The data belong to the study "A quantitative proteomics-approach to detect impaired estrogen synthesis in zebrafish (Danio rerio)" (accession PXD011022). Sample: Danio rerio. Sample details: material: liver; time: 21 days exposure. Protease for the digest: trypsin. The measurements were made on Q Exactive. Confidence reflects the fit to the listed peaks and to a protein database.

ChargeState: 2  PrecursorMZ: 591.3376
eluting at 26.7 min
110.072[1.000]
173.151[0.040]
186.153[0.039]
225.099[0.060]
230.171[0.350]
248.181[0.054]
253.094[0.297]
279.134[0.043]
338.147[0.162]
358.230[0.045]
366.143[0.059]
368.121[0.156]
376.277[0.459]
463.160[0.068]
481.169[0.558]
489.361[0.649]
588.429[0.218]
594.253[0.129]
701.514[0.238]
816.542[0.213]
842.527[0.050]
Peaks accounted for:
- y1 +K(+229.16), 376.277
- y2 +L, 489.361
- y3 +V, 588.429
- y4 +L, 701.514
- y5 +D, 816.542
- b3 +(+42.01)-ADH, 366.143
- b4 +D, 481.169
- b5 +L, 594.253
- b4-18, 463.160
- a3, 338.147
- int(DH-28), 225.099
- int(DH), 253.094
- int(DHD), 368.121
- Imm-H, 110.072
- intact tag, 230.171
Sequences that fit:
1. (+42.01)-ADHDLVLK(+229.16) (confident)
Elemental formula: C50[13C]4H89N12[15N]O16 | Calculated mass: 1180.6655 Da | Cleavages seen: 5 of 7 | Protein match: Myoglobin (mb, Q6VN46) | Observed mass: 1180.661 Da | Order taken from the database: A1-H3